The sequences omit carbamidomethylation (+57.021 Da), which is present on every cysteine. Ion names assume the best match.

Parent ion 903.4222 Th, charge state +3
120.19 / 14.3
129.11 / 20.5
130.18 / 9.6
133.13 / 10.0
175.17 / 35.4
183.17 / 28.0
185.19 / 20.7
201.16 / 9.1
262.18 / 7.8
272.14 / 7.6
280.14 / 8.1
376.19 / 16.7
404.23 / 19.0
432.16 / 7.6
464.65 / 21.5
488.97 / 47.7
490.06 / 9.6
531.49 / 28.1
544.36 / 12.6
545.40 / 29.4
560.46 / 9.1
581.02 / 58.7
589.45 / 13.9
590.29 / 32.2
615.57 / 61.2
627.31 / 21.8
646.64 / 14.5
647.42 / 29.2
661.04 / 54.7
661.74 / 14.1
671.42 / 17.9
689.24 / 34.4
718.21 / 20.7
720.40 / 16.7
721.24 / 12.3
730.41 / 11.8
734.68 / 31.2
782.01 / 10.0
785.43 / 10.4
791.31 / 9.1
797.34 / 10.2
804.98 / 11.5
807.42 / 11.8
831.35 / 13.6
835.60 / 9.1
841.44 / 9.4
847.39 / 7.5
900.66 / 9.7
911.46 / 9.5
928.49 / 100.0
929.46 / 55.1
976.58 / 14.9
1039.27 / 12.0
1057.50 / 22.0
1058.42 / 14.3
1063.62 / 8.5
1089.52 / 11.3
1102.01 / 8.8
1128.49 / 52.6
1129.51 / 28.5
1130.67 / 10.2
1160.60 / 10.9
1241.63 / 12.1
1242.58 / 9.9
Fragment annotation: y1 +R = 175.17 | y4 +GGD = 404.23 | y6 +GE = 590.29 | y7 +Q = 718.21 | y8 +I = 831.35 | y9 +P = 928.49 | y10 +E = 1057.50 | y11 +A = 1128.49 | y12 +I = 1241.63 | b6 = 627.31 | b9 +PHD = 976.58 | b9^2+ = 488.97 | b10 +I = 1089.52 | b10^2+ = 545.40 | b11 +A = 1160.60 | b11^2+ = 581.02 | b12^2+ +C = 661.04 | b13^2+ +F = 734.68 | y9-NH3 = 911.46 | a3 = 262.18 | y22^3+ or b23^3+ = 807.42 | immonium F = 120.19 | y9 isotope = 929.46 | y10 isotope = 1058.42 | y11 isotope = 1129.51 | y12 isotope = 1242.58
Suggested sequence: AAFEAHPHDIACFIAEPIQGEGGDR (prob. 99%)
Mods: only the fixed ones; Elemental formula: C118H174N34O38S; Monoisotopic mass: 2707.2449 Da; Error: -0.0 ppm; Matched intensity: 56%; Backbone bonds with an ion: 14 of 24; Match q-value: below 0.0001; Stretches of unproven order: A1-H6, P7-D9, G20-E21, G22-D24

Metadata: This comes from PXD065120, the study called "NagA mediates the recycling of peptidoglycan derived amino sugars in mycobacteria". In terms of species, the sample is from Mycolicibacterium smegmatis. Sample conditions: material: whole cells; medium: Middlebrook 7H9; time: mid-exponential phase (OD600 0.8); genotype: wild type. The digestion used trypsin. Source instrument: Orbitrap Fusion. MS2 resolution: low (0.5 m/z tolerance).